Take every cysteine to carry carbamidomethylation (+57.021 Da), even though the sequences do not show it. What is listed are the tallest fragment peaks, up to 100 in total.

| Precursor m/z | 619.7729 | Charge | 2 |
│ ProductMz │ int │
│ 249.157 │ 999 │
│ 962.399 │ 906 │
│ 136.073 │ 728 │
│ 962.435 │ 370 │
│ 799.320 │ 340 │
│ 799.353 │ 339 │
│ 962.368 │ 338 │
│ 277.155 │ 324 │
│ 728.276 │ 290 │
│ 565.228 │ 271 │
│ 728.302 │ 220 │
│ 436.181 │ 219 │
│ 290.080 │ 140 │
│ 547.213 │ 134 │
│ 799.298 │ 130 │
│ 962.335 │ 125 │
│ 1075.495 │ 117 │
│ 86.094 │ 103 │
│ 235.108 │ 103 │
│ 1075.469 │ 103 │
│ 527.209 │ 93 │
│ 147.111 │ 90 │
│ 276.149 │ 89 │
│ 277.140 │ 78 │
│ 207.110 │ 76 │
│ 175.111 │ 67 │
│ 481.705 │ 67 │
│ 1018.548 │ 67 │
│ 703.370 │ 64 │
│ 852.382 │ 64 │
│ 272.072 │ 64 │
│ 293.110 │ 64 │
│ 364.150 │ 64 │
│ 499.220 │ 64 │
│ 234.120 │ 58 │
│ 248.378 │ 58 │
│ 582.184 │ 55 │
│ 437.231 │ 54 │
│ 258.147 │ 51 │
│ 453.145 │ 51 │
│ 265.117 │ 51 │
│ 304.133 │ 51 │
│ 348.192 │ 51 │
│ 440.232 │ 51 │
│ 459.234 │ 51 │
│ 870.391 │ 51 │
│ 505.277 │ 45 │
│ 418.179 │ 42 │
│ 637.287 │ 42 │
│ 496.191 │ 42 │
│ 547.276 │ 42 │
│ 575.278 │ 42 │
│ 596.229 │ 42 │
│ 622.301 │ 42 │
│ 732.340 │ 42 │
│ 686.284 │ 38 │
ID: YLYAYECEK (0.99)
Modified residues: only the fixed ones
Chemical formula: C57H79N11O18S
Explained intensity: 64%
Backbone bonds with an ion: 7 of 8
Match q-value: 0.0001
Protein match: AT-rich interactive domain-containing protein 3B (ARID3B, Q8IVW6)
Position in protein: 298-306
What each peak is: 249.157 = a2, 962.399 = y7, 136.073 = imm(Y), 799.320 = y6, 277.155 = b2, 565.228 = y4, 728.302 = y5, 436.181 = y3, 290.080 = int EC, 547.213 = y4-H2O, 86.094 = imm(L/I), 235.108 = int YA, 1075.469 = y8, 527.209 = int YAYE, 147.111 = y1, 481.705 = y7^2, 272.072 = int EC-H2O, 293.110 = int YE, 364.150 = int AYE, 582.184 = int YECE, 258.147 = y2-H2O, 453.145 = int YEC, 265.117 = int YE-CO, 348.192 = int LYA, 418.179 = y3-H2O

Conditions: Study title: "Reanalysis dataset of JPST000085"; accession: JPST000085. The specimen is from Homo sapiens. The sample: strain: 585A1 induced pluripotent stem cell line; material: cells. The protease used was trypsin. Run on TripleTOF 5600.